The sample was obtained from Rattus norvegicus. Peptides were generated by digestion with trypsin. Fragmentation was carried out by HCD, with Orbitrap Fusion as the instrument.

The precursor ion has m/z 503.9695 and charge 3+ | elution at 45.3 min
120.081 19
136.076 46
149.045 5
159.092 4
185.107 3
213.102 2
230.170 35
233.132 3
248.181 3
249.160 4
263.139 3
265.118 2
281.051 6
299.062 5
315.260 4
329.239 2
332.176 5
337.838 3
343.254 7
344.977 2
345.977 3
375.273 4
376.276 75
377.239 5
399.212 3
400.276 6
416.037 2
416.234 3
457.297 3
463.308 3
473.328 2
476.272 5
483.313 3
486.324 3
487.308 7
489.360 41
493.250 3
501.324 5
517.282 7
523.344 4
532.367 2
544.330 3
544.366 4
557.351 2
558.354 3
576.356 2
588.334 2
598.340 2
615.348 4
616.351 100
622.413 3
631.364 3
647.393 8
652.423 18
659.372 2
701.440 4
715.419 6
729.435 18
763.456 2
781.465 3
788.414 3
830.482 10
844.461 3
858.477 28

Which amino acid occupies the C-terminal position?
Lysine, written K.

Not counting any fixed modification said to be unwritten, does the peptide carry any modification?
Affirmative: a TMT 6/10/11-plex tag on the N-terminus and a TMT 6/10/11-plex tag on K9.

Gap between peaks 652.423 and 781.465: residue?
With a residue mass of 129.043, glutamate (E) matches the gap of 129.042.

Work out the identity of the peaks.
Imm-Y: 136.076
whole tag: 230.170
a(1): 315.260
b(1): 343.254
y(1): 376.276
b(2): 400.276
a(3): 473.328
b(3)-H2O: 483.313
y(2): 489.360
b(3): 501.324
b(4)-H2O: 598.340
b(4): 616.351
y(3): 652.423
a(5): 701.440
b(5): 729.435
y(4)-H2O: 763.456
y(4): 781.465
a(6): 830.482
b(6): 858.477

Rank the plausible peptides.
[+229.1629]-LGTDLEYLK[+229.1629] (0.99)

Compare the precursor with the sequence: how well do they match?
The calculated m/z comes out at 503.9691, for an error of +0.7 ppm.